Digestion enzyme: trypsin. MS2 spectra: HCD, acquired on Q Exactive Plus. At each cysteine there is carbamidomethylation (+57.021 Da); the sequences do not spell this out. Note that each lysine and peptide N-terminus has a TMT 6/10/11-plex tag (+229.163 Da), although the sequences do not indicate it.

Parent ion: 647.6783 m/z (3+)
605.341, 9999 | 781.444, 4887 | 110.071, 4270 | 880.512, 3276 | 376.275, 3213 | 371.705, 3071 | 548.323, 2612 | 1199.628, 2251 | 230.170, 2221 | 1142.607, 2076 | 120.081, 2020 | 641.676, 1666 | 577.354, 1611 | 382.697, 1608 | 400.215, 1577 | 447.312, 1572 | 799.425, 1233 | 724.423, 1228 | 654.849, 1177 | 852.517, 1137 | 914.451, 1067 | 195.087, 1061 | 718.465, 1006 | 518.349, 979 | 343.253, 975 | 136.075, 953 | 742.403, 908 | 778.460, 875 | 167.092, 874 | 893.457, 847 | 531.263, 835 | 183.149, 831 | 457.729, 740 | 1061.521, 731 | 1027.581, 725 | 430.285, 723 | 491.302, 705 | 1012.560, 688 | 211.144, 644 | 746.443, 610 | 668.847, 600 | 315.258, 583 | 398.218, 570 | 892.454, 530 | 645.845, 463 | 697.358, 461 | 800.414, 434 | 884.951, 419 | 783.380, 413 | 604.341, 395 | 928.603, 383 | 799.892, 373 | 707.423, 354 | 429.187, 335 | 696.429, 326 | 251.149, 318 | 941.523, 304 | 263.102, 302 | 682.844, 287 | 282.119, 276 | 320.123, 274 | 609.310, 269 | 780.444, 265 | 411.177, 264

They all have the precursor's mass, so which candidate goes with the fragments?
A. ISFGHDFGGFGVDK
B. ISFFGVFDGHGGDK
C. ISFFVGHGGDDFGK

It is B, ISFFGVFDGHGGDK. The matched b and y ions number 8 for A, 27 for B and 12 for C.

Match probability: 99%
Peaks accounted for:
y1 +K 376.275
y2 +D 491.302
y3 +G 548.323
y4 +G 605.341
y5 +H 742.403
y5(2+) 371.705
y6 +G 799.425
y6(2+) 400.215
y7 +D 914.451
y7(2+) 457.729
y8 +F 1061.521
y8(2+) 531.263
y10(2+) +GV 609.310
y11(2+) +F 682.844
y13(2+) +SF 799.892
b1 +I 343.253
b2 +S 430.285
b3 +F 577.354
b4 +F 724.423
b5 +G 781.444
b6 +V 880.512
b7 +F 1027.581
b8 +D 1142.607
b9 +G 1199.628
b10(2+) +H 668.847
b11(2+) +G 697.358
b13(2+) +GD 783.380
a1 315.258
a4 696.429
a6 852.517
parent-H2O(3+) 641.676
int(GH-CO) 167.092
int(GH) 195.087
int(FD) 263.102
int(FDG) 320.123
immonium H 110.071
immonium F 120.081
cleaved tag 230.170